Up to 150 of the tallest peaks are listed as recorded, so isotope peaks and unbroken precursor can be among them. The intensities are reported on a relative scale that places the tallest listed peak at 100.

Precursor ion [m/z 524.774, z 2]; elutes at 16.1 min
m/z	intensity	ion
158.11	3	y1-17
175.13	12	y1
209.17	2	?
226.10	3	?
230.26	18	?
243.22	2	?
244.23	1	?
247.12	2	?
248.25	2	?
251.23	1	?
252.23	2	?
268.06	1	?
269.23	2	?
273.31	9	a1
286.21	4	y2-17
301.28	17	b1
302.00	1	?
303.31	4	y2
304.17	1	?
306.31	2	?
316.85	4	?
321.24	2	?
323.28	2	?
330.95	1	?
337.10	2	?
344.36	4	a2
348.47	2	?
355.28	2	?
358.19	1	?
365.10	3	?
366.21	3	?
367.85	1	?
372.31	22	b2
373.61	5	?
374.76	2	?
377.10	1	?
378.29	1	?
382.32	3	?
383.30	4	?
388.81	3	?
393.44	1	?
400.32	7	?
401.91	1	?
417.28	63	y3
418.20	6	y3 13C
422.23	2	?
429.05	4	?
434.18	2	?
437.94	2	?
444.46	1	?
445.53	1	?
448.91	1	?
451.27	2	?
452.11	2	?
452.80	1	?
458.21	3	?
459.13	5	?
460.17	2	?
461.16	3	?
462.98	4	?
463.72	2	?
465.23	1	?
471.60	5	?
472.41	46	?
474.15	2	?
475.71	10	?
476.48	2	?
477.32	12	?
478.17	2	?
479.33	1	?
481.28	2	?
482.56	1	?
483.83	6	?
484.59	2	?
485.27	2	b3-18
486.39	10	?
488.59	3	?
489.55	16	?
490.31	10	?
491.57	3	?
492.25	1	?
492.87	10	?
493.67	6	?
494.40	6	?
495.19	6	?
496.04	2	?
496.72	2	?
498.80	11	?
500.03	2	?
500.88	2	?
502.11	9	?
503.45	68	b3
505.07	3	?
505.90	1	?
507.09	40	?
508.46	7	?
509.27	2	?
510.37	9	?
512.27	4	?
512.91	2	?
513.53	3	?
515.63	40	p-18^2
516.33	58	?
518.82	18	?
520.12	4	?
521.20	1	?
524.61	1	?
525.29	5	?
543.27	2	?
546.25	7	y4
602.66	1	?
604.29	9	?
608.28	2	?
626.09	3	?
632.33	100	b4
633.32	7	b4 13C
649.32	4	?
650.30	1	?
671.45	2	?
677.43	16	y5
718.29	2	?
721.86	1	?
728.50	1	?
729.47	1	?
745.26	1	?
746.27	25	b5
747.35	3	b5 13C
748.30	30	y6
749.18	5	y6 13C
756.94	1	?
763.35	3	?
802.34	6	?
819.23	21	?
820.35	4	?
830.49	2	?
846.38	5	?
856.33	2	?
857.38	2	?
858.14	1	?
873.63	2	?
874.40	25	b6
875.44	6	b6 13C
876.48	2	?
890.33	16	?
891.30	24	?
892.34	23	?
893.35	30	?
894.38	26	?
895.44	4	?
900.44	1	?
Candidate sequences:
- (tmt)-AAMENQR - 99%
Chemical formula: C39[13C]4H74N13[15N]O14S
Monoisotopic mass: 1047.5334 Da
Backbone bonds with an ion: 6 of 6
Source protein: Regulating synaptic membrane exocytosis protein 2 (Rims2, Q9EQZ7)
Residues: 442-448
Neutral mass: 1047.533 Da
Residues the ladder does not order: none

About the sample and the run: Sample organism: Mus musculus. The digest was prepared with trypsin. Precursors were fragmented using CID. Low-resolution MS/MS; allow 0.5 m/z on fragment masses.